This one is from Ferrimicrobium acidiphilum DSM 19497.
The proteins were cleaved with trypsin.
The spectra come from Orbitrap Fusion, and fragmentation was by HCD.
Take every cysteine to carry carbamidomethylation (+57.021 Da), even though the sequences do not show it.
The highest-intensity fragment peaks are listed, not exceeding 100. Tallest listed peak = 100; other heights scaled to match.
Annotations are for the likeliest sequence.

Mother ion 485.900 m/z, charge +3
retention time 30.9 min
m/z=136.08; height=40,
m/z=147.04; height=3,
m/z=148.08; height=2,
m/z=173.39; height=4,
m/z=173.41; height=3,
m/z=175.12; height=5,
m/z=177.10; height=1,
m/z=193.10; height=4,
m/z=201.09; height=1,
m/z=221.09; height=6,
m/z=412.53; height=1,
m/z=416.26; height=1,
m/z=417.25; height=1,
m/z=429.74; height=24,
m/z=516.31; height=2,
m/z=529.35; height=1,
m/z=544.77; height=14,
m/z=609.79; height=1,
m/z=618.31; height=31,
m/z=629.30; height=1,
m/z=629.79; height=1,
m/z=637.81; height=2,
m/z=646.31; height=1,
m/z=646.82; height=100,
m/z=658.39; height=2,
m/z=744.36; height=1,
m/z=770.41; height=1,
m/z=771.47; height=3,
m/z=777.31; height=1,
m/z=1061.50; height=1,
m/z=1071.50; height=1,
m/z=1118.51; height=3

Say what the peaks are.
175.12 y1 +R | 417.25 y3 +LE | 516.31 y4 +V | 429.74 y7²⁺ +ARD | 544.77 y9²⁺ +DD | 618.31 y10²⁺ +F | 646.82 y11²⁺ +G | 221.09 b2 +YG | 770.41 y6-NH3 | 1071.50 y9-NH3 | 609.79 y10-NH3²⁺ | 637.81 y11-H2O²⁺ | 193.10 a2 | 136.08 Imm-Y

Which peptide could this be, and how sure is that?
{"YGFDDARDVLER": "firm, 99%"}